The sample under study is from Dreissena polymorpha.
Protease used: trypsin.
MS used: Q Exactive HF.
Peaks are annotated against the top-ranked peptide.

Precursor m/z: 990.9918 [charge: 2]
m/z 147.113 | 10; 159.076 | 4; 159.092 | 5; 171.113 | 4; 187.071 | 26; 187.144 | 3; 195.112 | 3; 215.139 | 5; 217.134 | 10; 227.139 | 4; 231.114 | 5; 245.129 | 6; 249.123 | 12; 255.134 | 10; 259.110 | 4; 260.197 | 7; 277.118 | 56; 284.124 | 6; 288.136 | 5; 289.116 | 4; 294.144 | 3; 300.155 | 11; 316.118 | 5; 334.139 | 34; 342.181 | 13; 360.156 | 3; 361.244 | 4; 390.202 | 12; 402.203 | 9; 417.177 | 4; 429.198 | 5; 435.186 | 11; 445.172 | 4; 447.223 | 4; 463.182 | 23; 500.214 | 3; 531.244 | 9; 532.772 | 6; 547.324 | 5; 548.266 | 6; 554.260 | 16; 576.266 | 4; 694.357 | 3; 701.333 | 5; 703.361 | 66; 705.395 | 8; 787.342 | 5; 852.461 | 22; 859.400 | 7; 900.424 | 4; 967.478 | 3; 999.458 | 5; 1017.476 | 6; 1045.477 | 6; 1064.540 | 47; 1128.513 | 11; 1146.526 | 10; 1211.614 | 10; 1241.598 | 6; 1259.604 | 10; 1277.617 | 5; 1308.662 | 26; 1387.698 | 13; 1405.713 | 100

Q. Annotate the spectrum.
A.
y1	147.113
a2	159.076
immonium W	159.092
b2	187.071
TI-CO internal	187.144
PP internal	195.112
TI internal	215.139
PF-CO internal	217.134
PF internal	245.129
EF-CO internal	249.123
EF-H2O internal	259.110
y2	260.197
EF internal	277.118
TW internal	288.136
b3	334.139
PPF internal	342.181
FPD internal	360.156
y3	361.244
FEL internal	390.202
PDFG internal	417.177
a4	435.186
b4-H2O	445.172
b4	463.182
y9++	532.772
y4	547.324
PPFPD internal	554.260
b5	576.266
y12-H2O++	694.357
PPFPDF internal	701.333
y12++	703.361
y6	705.395
y7	852.461
y9	1064.540
y10	1211.614
y11	1308.662
y12-H2O	1387.698
y12	1405.713

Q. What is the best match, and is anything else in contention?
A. GEFELPPFPDFGTWTIK, confident

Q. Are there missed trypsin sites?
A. Count: 0.

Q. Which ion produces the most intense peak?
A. m/z 1405.713: y12, the last 12 residues (PPFPDFGTWTIK), charge 1+.

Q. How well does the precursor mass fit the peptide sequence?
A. The error is +1.1 ppm, given a calculated m/z of 990.9907.